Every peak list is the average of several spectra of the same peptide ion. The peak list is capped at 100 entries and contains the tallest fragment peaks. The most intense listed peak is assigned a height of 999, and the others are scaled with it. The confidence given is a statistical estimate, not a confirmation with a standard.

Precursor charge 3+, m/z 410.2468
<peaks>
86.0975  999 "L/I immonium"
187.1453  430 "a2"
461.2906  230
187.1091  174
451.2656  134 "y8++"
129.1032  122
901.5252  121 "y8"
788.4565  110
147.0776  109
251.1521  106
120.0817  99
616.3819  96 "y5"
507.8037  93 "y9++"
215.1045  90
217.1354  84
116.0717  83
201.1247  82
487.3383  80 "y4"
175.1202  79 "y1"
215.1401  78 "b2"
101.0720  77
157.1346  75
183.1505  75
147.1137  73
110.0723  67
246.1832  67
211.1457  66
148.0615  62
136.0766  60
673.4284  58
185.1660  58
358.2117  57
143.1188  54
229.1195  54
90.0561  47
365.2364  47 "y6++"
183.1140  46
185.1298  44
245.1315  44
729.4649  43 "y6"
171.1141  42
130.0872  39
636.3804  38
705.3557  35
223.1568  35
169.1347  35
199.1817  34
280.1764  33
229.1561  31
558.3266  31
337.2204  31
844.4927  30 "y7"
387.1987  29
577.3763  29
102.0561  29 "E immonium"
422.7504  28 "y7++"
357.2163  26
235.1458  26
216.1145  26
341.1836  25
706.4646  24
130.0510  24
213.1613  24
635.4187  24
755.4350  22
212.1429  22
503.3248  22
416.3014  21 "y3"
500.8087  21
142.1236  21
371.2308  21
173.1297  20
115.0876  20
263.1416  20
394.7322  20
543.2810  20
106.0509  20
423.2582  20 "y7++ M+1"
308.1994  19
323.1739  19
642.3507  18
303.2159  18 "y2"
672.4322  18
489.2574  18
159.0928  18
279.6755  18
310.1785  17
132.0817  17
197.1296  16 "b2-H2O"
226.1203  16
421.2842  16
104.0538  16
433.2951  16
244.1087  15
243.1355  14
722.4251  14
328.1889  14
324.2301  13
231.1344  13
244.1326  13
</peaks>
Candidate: TILGDLEALKR
Conf.: confident, 99%
Elemental formula: C54H97N15O17 | Explained intensity: 40% | Bond coverage: 9 of 10 | Order not fixed by the main ion series: T1-I2

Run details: Organism of origin: Escherichia coli. Spectra were acquired by HCD fragmentation.